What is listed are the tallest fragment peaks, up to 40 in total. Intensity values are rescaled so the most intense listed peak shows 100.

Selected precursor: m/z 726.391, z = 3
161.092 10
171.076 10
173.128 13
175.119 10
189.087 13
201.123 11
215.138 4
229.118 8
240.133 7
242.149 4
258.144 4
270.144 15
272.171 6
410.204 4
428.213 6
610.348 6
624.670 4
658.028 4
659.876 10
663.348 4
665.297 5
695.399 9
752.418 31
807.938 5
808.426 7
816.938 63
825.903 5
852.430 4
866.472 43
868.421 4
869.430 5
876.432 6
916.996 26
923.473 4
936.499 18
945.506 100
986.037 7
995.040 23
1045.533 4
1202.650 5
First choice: STVGTVENAVTTVVRPVYER (99%)
PTMs: none; Elemental formula: C94H157N27O32; Theoretical neutral mass: 2176.1488 Da; Matched intensity: 88%; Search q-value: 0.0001; Observed mass: 2176.151 Da; Stretches of unproven order: S1-T2, T11-R15, P16-E19
Ion assignments: 161.092 (a2), 171.076 (b2-H2O), 173.128 (int. TV-CO), 175.119 (y1), 189.087 (b2), 201.123 (int. TV), 229.118 (int. VE), 240.133 (int. TVG-H2O), 258.144 (int. TVG), 270.144 (b3-H2O), 428.213 (b5-H2O), 610.348 (y10++), 659.876 (y11++), 663.348 (y5), 695.399 (y12++), 752.418 (y13++), 807.938 (y14-H2O++), 808.426 (y14-NH3++), 816.938 (y14++), 866.472 (y15++), 916.996 (y16++), 936.499 (y17-H2O++), 945.506 (y17++), 986.037 (y18-H2O++), 995.040 (y18++), 1202.650 (y10-NH3)

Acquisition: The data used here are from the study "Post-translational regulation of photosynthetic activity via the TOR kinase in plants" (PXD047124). Sample source (organism): Nicotiana benthamiana. Experimental condition: material: leaf; treatment: biotin labelling; extract: streptavidin enrichment of biotinylated proteins. Digestion: trypsin. Data were collected with HCD fragmentation on Q Exactive.